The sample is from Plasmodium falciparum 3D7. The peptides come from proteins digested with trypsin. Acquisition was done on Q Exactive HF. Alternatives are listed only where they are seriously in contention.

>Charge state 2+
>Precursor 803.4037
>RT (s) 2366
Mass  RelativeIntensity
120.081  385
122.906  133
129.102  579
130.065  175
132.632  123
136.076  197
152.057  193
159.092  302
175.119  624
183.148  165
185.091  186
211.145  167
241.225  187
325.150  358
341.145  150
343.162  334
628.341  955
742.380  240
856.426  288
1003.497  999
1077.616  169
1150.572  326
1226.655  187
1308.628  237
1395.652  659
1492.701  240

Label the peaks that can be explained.
  1003.50 y8
  628.34 y5
  1395.65 y12
  175.12 y1
  120.08 Imm-F
  343.16 internal PSGT
  1150.57 y9
  856.43 y7
  742.38 y6
  1492.70 y13
  1308.63 y11
  185.09 internal PS
  211.15 b2
  183.15 a2
  341.15 internal NPE

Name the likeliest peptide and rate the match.
IPSGTFFNNPENIR
Probability: 0.99

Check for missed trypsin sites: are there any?
Zero missed sites.